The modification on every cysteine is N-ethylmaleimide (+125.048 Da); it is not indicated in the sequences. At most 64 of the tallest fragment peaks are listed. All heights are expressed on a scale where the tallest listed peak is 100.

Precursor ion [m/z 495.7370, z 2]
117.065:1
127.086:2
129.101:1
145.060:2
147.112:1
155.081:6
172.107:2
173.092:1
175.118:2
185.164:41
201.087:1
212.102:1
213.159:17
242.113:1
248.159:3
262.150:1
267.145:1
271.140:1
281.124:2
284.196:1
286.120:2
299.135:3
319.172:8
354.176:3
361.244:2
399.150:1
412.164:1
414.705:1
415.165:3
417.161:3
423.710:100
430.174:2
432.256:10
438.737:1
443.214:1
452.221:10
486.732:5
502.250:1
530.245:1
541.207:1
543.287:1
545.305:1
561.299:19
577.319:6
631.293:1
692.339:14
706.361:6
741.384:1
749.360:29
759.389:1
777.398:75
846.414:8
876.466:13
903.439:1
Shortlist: {"SGPGMELGSR": "99%"}
Modified residues: none; Theoretical neutral mass: 989.4600 Da; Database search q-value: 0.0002; Protein match: Arylamine N-acetyltransferase 1 (FGENESH: predicted gene_7.304, A0A0K3CGG6); Organism: Rhodotorula toruloides; Precursor neutral mass: 989.459 Da; Stretches of unproven order: none
Annotated peaks: y8 2+ at 423.710, y7 at 749.360, y5 at 561.299, y6 at 692.339, y4 at 432.256, y9 2+ at 452.221, y8 at 846.414, y3 at 319.172, internal GP at 155.081, parent-H2O 2+ at 486.732, b4 at 299.135, internal PGME at 415.165, b5 at 430.174, b2 at 145.060, internal GP-CO at 127.086, y1 at 175.118, b4-H2O at 281.124, internal PGM at 286.120, b5-H2O at 412.164, b6-H2O at 541.207, a2 at 117.065, y8-H2O 2+ at 414.705, a4 at 271.140, y5-H2O at 543.287, y9-H2O 2+ at 443.214, y9 at 903.439, b3 at 242.113, internal GPG at 212.102, y2 at 262.150
Apparently also in the isolation window: IVAESEITK, charge 2, m/z 495.28; its peaks: y1 at 147.112, b2 at 213.159, y2 at 248.159, b3 at 284.196, y3 at 361.244, y5 at 577.319, y6 at 706.361, y7 at 777.398, y8 at 876.466

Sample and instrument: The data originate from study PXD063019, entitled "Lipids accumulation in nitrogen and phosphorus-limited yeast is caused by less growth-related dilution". The study's record names Yarrowia lipolytica and Rhodotorula toruloides. Conditions of this sample: strain: IFO0880; material: cells; method: label-free data-dependent acquisition, Orbitrap Fusion Lumos. Protease: trypsin. The method of fragmentation was HCD.